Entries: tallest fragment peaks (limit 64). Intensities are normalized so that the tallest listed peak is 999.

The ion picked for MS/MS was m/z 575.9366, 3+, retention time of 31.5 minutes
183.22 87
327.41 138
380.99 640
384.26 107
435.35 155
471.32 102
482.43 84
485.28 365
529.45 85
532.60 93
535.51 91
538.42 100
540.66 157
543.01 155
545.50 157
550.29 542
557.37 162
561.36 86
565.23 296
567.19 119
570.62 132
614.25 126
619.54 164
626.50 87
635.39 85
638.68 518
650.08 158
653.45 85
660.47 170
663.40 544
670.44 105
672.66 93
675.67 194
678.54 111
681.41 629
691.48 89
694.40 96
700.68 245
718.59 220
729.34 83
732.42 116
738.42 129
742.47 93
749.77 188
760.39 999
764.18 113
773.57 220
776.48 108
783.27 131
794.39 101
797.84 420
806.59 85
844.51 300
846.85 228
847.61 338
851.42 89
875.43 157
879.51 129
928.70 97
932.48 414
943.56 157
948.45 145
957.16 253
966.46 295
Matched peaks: y3 +MER 435.35, y4 +D 550.29, y5 +I 663.40, y6 +P 760.39, y6++ 380.99, y7 +D 875.43, y8 +G 932.48, y14++ 797.84, b3 +MDH 384.26, b4 +T 485.28, b6 +PV 681.41, b7 +I 794.39, b8 +G 851.42, b9 +D 966.46, b9-H2O 948.45, b10++ or y14+++ 532.60, b14++ or b7-H2O 776.48
Leading candidate: MDHTPVIGDPIDMER - very high, 99%
PTMs: none | Chemical formula: C72H116N20O25S2 | Precursor mass error: +1.0 ppm | Order not fixed by the main ion series: D2-H3, P5-V6, M13-R15

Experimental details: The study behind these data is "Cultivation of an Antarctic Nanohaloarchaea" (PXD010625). Experimental condition: run type: fraction series; organism: Candidatus Nanohaloarchaeum antarcticus with Halorubrum lacusprofundi (enrichment co-culture); material: cells (whole cell protein extract); extract: SDS-PAGE gel slice, in-gel trypsin digest; fraction: gel slice below 52 kDa. The digestion used trypsin. Measured on Orbitrap Fusion Lumos. Fragment m/z values are accurate only to about 0.5.